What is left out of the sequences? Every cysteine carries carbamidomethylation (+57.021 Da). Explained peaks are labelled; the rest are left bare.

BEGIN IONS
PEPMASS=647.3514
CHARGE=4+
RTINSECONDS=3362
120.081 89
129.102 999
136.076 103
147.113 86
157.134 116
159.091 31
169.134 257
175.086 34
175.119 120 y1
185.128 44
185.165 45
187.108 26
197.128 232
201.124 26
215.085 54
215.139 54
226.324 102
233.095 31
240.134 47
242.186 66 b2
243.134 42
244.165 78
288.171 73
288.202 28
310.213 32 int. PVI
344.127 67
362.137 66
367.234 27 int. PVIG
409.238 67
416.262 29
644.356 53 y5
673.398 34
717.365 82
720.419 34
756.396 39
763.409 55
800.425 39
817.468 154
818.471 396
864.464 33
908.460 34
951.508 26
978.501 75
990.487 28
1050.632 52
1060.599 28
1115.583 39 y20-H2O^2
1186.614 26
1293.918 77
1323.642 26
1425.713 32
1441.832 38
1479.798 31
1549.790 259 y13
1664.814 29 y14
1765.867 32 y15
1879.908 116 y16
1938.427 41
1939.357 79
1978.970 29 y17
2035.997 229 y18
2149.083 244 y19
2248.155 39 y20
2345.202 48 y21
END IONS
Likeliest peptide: LKPVIGVNTDPERSEGHLCLPVR
How sure: 0.99
Lower-ranked matches: none in contention
Error: +0.7 ppm | Protein match: NAD kinase 2, mitochondrial (Nadk2, Q1HCL7) | Species: Rattus norvegicus | Precursor neutral mass: 2585.376 Da

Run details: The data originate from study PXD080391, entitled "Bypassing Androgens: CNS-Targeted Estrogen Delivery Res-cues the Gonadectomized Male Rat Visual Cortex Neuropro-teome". The sample under study is from Rattus norvegicus. The digestion used trypsin. Instrument | Orbitrap Exploris 480.